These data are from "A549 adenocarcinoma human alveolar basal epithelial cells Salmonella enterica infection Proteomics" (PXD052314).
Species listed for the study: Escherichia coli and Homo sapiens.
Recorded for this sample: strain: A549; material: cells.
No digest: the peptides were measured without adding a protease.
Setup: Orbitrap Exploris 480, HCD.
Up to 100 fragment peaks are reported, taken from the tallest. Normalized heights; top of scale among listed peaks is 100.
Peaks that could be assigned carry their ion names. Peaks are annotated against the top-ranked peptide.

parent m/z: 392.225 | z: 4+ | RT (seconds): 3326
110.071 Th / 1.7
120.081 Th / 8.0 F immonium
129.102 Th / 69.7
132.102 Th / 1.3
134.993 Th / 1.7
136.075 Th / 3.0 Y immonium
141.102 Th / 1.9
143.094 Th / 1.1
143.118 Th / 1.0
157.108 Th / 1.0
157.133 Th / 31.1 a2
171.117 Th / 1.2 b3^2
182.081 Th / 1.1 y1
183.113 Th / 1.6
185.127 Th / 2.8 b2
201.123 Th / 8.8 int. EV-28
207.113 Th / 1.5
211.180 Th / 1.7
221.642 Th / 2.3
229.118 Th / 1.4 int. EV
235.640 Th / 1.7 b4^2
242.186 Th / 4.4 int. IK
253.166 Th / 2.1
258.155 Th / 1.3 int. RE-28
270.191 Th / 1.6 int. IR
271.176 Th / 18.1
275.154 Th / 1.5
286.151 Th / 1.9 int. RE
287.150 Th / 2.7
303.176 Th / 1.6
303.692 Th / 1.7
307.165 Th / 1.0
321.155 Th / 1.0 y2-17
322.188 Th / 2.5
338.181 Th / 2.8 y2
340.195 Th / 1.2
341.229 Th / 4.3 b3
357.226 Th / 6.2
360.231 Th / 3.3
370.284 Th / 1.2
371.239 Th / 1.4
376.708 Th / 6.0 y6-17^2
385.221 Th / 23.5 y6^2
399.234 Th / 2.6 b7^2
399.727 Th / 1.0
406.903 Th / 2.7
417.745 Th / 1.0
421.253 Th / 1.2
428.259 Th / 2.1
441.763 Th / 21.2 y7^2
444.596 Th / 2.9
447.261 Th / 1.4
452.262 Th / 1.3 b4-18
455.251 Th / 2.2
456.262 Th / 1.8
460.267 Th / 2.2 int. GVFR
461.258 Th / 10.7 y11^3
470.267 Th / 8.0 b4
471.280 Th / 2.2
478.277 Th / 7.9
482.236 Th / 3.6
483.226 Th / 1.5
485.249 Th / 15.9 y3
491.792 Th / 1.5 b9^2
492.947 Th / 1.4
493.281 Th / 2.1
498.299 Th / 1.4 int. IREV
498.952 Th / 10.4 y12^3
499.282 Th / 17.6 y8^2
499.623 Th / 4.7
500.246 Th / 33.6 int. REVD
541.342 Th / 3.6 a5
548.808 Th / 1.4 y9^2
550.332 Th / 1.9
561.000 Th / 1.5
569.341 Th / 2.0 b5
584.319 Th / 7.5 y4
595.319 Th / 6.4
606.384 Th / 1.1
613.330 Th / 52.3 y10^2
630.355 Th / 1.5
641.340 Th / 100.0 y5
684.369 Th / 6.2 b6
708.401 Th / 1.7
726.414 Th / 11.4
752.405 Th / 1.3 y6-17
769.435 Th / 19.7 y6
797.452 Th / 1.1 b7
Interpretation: AIREVDIKGVFRY (0.99)
Explained intensity: 69% | Bond coverage: 12 of 12 | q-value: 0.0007 | Protein match: Sorbitol dehydrogenase (SORD, Q00796) | Location: 288-300 | Observed mass: 1564.871 Da | Order not fixed by the main ion series: none